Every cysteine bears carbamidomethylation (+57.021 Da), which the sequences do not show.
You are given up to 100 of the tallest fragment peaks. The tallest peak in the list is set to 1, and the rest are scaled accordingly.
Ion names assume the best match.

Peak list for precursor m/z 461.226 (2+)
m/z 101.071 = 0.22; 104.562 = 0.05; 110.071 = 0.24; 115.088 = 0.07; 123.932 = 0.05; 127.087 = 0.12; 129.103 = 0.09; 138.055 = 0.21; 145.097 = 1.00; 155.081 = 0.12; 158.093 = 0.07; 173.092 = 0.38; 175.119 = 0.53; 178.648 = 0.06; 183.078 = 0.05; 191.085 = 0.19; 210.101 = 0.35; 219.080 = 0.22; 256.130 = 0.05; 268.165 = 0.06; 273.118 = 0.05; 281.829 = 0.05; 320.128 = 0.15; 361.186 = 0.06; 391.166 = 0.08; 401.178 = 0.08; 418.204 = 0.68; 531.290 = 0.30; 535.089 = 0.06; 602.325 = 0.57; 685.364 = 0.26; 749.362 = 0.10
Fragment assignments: 175.119 y1 +R; 361.186 y3 +AD; 418.204 y4 +G; 531.290 y5 +I; 602.325 y6 +A; 749.362 y7 +M[Oxidation]; 173.092 b2 +TA; 320.128 b3 +M[Oxidation]; 391.166 b4 +A; 158.093 y1-NH3; 273.118 y2-NH3; 401.178 y4-NH3; 685.364 y7-CH4SO; 155.081 b2-H2O; 256.130 b3-CH4SO; 145.097 a2; 191.085 internal-AM[Oxidation]-CO; 219.080 internal-AM[Oxidation]
Leading candidate: TAM[Oxidation]AIGADR
Est. probability: 99%
Modified residues: oxidation on M3 | Molecular formula: C36H64N12O14S | Theoretical neutral mass: 920.4386 Da | Intensity explained: 74% | Cleavages seen: 6 of 8 | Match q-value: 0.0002 | Observed mass: 920.437 Da | Residues the ladder does not order: T1-A2, A7-D8

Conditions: The sample comes from Cupriavidus necator H16. The sample: strain: Re2058/pCB113 (derived from H16); material: promoter pull-down eluate from crude protein extract; medium: mineral salts medium with canola oil and urea; treatment: promoter DNA pull-down. The sample was digested using trypsin. The instrument was Q Exactive HF. These are deconvoluted peaks, so an ion of higher charge, the precursor included, can appear at its 1+ m/z.